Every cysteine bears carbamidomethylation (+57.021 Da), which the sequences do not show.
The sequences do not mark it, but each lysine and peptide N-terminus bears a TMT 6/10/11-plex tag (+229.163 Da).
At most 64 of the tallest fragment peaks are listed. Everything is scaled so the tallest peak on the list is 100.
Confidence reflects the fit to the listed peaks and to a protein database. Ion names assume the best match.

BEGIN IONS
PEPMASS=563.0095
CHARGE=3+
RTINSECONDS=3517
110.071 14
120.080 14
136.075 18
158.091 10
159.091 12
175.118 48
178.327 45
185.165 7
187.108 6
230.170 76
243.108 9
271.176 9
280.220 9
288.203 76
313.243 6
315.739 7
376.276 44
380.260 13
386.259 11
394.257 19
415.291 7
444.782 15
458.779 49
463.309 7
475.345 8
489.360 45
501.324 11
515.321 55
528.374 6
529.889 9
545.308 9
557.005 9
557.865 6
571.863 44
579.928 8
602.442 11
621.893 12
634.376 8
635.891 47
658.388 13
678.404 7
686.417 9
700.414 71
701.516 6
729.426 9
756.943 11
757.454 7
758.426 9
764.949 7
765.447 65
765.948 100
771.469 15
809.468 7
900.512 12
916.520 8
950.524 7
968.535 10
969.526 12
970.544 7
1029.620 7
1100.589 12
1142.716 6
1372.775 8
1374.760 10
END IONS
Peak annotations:
  175.118 y1 +R
  288.203 y2 +L
  545.308 y4 +QE
  658.388 y5 +L
  771.469 y6 +L
  900.512 y7 +E
  1100.589 y9 +AE
  394.257 b3^2+ +KAE
  458.779 b4^2+ +E
  515.321 b5^2+ +L
  1142.716 b6 +L
  571.863 b6^2+
  635.891 b7^2+ +Q
  700.414 b8^2+ +E
  158.091 y1-NH3
  271.176 y2-NH3
  557.005 parent-H2O^3+
  230.170 whole tag
Best candidate: KAEELLQELR, 0.99
Mods: only the fixed ones; Elemental formula: C69[13C]8H133N17[15N]2O22; Monoisotopic mass: 1686.0082 Da; Error: -0.9 ppm; Explained intensity: 46%; Protein: Liprin-beta-2 (PPFIBP2, Q8ND30); Position in protein: 204-213; Taxon: Homo sapiens

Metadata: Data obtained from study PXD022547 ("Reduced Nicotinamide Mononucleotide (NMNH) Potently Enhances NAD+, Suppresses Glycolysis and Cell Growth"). Sampled organism(s): Homo sapiens. The peptides come from proteins digested with trypsin. Spectra were acquired by HCD fragmentation; the instrument was Orbitrap Fusion Lumos.